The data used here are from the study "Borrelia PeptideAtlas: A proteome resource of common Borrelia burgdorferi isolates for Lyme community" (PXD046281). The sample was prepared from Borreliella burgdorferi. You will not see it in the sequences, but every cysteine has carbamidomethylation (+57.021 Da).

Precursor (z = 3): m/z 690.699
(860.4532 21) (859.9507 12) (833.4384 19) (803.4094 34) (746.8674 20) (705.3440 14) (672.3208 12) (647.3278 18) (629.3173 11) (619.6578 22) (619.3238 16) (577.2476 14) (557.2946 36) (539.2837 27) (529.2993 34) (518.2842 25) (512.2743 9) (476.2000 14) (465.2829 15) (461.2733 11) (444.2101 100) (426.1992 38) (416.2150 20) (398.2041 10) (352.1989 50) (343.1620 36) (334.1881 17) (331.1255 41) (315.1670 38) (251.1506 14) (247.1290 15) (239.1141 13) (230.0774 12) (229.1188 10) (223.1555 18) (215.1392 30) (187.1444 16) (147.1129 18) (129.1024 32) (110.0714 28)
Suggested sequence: no confident match
Neutral mass: 2069.075 Da